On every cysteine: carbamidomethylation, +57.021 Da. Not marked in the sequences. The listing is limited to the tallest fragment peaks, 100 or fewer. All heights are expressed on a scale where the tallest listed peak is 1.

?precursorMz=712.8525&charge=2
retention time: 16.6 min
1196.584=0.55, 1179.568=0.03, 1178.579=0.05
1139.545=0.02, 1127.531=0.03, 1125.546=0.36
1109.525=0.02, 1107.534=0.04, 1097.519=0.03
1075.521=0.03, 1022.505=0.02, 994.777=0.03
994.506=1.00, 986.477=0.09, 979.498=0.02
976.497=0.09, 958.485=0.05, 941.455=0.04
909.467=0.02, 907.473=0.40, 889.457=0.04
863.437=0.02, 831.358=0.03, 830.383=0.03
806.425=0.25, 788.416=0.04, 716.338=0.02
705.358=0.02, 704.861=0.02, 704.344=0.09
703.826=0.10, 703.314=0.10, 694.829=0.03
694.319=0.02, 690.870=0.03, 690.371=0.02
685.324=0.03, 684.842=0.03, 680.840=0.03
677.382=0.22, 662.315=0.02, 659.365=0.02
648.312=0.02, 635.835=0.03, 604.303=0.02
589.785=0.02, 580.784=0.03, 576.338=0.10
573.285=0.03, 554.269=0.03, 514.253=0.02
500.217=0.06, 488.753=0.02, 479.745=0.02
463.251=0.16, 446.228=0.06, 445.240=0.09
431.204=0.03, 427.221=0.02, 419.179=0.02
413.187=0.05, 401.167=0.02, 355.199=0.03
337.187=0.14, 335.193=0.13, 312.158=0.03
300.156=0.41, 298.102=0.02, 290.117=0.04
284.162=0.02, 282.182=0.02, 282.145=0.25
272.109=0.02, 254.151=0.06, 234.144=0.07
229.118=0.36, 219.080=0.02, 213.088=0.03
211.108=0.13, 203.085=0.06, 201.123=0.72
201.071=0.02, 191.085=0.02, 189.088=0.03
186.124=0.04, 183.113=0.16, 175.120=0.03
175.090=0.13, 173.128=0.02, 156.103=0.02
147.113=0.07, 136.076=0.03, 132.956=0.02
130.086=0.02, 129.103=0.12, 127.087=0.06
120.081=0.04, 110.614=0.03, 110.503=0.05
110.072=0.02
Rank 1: EVAMSTETIQTSK, 0.99
Modifications: none | Formula: C58H101N15O24S | Mass error: +2.8 ppm | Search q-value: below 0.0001 | Measured neutral mass: 1423.690 Da | Order not fixed by the main ion series: E1-V2
Labelled peaks:
- y_1, 147.113
- y_2, 234.144
- y_3, 335.193
- y_4, 463.251
- y_5, 576.338
- y_6, 677.382
- y_7, 806.425
- y_8, 907.473
- y_9, 994.506
- y_10, 1125.546
- y_11, 1196.584
- b_2, 229.118
- b_3, 300.156
- y_1-H2O, 129.103
- y_1-NH3, 130.086
- y_4-H2O, 445.240
- y_4-NH3, 446.228
- y_7-H2O, 788.416
- y_8-H2O, 889.457
- y_9-H2O, 976.497
- y_9-H2O 2+, 488.753
- y_10-H2O, 1107.534
- y_10-H2O 2+, 554.269
- y_11-H2O, 1178.579
- y_11-NH3, 1179.568
- y_11-H2O 2+, 589.785
- b_2-H2O, 211.108
- b_3-H2O, 282.145
- b_4-H2O, 413.187
- b_5-H2O, 500.217
- b_8-H2O, 831.358
- a_2, 201.123
- prec-NH3 2+, 704.344
- internal AM-CO, 175.090
- internal ST, 189.088
- internal MS-CO, 191.085
- internal MS-H2O, 201.071
- internal AM, 203.085
- internal MS, 219.080
- internal AMS-H2O, 272.109
- internal AMS, 290.117
- internal STET, 419.179

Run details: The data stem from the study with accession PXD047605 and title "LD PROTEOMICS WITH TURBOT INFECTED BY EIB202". Organism: Scophthalmus maximus. The digestion used trypsin. Acquired on Q Exactive HF with HCD.